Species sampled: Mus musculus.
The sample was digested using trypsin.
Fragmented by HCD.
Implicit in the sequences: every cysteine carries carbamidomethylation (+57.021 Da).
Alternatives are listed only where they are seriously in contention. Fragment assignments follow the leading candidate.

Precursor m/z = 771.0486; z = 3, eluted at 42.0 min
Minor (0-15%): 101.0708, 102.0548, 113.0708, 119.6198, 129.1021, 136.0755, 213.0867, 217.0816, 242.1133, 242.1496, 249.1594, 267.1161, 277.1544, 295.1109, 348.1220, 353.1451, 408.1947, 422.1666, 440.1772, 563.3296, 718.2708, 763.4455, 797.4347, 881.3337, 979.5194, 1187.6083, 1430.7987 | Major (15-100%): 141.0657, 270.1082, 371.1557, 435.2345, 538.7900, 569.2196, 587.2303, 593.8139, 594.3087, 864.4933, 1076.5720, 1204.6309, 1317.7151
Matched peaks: 435.2345 y3 +PYR; 563.3296 y4 +K; 763.4455 y6 +SI; 864.4933 y7 +T; 979.5194 y8 +D; 1076.5720 y9 +P; 538.7900 y9 2+; 1204.6309 y10 +Q; 1317.7151 y11 +I; 1430.7987 y12 +L; 797.4347 y13 2+ +Y; 141.0657 b2 +[Delta:H(2)C(2)]-GG; 270.1082 b3 +E; 371.1557 b4 +T; 587.2303 b6 +SE; 718.2708 b7 +M; 881.3337 b8 +Y; 1187.6083 y10-NH3; 593.8139 y10-H2O 2+; 594.3087 y10-NH3 2+; 353.1451 b4-H2O; 440.1772 b5-H2O; 569.2196 b6-H2O; 113.0708 a2; 242.1133 a3; 213.0867 internal PD; 217.0816 internal SE; 242.1496 internal IQ; 249.1594 internal YL-CO; 267.1161 internal MY-CO; 277.1544 internal YL; 295.1109 internal MY; 348.1220 internal SEM; 408.1947 internal MYL; 101.0708 Q immonium; 102.0548 E immonium; 136.0755 Y immonium
Proposed peptide: [Delta:H(2)C(2)]-GGETSEMYLIQPDTSIKPYR (confidence 90%)
PTMs: an acetaldehyde adduct on the N-terminus
Theoretical neutral mass: 2310.1202 Da
Mass error: +1.6 ppm
Bonds covered: 14 of 19
Species: Mus musculus
Stretches of unproven order: G1-G2, S5-E6, S15-I16, P18-R20